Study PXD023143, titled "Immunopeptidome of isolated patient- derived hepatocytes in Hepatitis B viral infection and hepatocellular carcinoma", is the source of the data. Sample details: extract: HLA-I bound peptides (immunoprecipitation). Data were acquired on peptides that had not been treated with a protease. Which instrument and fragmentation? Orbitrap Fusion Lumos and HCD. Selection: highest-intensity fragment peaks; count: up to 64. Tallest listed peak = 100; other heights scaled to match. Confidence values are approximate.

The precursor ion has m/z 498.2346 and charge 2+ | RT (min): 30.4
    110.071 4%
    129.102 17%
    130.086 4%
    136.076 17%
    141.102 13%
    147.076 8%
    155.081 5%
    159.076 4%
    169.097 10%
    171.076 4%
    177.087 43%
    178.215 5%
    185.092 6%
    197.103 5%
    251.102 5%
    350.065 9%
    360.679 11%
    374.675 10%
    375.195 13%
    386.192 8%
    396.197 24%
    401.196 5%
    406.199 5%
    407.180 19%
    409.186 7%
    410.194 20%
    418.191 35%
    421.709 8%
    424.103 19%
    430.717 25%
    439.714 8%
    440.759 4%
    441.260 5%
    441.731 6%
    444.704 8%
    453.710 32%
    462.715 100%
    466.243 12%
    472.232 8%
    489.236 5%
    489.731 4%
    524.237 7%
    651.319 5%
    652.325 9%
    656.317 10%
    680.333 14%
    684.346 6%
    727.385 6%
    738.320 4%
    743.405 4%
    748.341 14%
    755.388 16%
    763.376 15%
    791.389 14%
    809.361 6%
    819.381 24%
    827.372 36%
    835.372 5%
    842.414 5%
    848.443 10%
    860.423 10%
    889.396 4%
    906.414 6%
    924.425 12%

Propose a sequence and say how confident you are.
APM(ox)RPSYSA (near certain, 99%)

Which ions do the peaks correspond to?
- 462.715: y8²⁺
- 177.087: y2
- 827.372: y7
- 453.710: b8²⁺
- 430.717: y8-CH4SO²⁺
- 819.381: b7
- 410.194: b7²⁺
- 136.076: immonium Y
- 755.388: b7-CH4SO
- 763.376: y7-CH4SO
- 748.341: internal PM(ox)RPSY
- 791.389: a7
- 680.333: y6
- 141.102: a2
- 924.425: y8
- 860.423: y8-CH4SO
- 169.097: b2
- 656.317: b6
- 444.704: b8-H2O²⁺
- 472.232: b4
- 524.237: y5
- 906.414: b8
- 809.361: y7-H2O
- 185.092: internal PS
- 401.196: internal PM(ox)R
- 251.102: internal SY
- 842.414: b8-CH4SO
- 159.076: y2-H2O

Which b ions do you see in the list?
b2, b4, b6, b7 and b8.

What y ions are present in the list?
y2, y5, y6, y7 and y8.

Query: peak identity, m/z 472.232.
The ion b4 gives the peak at m/z 472.232; it corresponds to the first 4 residues (APMR), charge 1+.

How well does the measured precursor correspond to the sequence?
Theoretical m/z 498.2344; mass error +0.4 ppm.